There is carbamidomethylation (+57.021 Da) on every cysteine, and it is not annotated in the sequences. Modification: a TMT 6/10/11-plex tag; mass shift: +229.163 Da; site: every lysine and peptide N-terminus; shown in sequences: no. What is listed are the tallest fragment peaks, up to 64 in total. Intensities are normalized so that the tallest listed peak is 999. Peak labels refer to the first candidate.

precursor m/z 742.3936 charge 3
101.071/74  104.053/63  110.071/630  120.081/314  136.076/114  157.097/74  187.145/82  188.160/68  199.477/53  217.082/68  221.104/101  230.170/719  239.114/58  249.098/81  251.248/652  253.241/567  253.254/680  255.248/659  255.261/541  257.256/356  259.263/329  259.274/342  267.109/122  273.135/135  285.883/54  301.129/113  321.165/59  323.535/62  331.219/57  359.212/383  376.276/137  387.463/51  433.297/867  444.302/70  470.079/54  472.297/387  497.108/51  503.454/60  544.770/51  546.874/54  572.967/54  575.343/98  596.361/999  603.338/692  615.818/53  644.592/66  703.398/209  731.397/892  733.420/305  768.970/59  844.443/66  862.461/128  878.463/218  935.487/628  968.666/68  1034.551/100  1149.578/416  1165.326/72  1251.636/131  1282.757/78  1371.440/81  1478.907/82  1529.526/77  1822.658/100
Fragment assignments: {"376.28": "y1 +K", "433.30": "y2 +G", "596.36": "y3 +Y", "733.42": "y4 +H", "862.46": "y5 +E", "359.21": "b1 +E", "472.30": "b2 +L", "603.34": "b3 +M", "731.40": "b4 +Q", "878.46": "b5 +F", "935.49": "b6 +G", "1034.55": "b7 +V", "1149.58": "b8 +D", "844.44": "y5-H2O", "331.22": "a1", "444.30": "a2", "575.34": "a3", "703.40": "a4", "157.10": "int(GV)", "217.08": "int(DT)", "239.11": "int(EH-CO)", "249.10": "int(EH-H2O)", "267.11": "int(EH)", "273.14": "int(HY-CO)", "301.13": "int(HY)", "101.07": "imm(Q)", "104.05": "imm(M)", "110.07": "imm(H)", "120.08": "imm(F)", "136.08": "imm(Y)", "230.17": "tag ion"}
Best hit: ELMQFGVDTIEHYGK
Confidence: confident
Mods: only the fixed ones | Monoisotopic mass: 2224.1604 Da | Bond coverage: 13 of 14 | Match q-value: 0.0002 | Protein's organism: Mytilus galloprovincialis | Order not shown by the fragments: T9-I10

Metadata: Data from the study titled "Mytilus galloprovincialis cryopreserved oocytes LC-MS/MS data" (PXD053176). Biological source: Mytilus galloprovincialis. Sample details: material: oocytes; multiplexed conditions: seawater control, DMSO 1.5 M, ethylene glycol 1.5 M, each cryoprotectant with flash freezing or monitored slow freezing; fraction: 6. The peptides result from digestion with trypsin. Mass spectrometer: LTQ Orbitrap Elite.